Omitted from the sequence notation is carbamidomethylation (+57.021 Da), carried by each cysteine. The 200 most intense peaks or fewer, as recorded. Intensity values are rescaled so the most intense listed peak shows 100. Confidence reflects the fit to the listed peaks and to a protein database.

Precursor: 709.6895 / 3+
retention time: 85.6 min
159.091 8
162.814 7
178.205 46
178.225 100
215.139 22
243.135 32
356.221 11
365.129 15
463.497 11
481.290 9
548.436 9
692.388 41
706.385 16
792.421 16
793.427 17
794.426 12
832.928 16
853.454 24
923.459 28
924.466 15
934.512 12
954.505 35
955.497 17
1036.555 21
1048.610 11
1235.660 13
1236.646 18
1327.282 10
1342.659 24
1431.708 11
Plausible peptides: {"FGCVWK(gg)AQLMNDFVAVK": "90%"}
Mods: a diglycine remnant of ubiquitin on K6; Calculated monoisotopic mass: 2126.0441 Da; Explained intensity: 23%; Bonds covered: 5 of 16; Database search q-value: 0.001; Order taken from the database: F1-C3, V4-K6, A7-Q8, N11-K17
Annotated peaks: 159.091 imm W, 365.129 b3, 792.421 y7, 793.427 y7 M+1, 794.426 y7 M+2, 923.459 y8, 924.466 y8 M+1, 1036.555 y9, 1235.660 y11

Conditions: Organism(s): Homo sapiens. Sample conditions: strain: HEK293T; material: cells; genotype: mysterin wild type overexpression; extract: K-ε-GG ubiquitin remnant peptide enrichment. The proteins were cleaved with trypsin. Fragmentation was carried out by HCD, with Orbitrap Fusion Lumos as the instrument.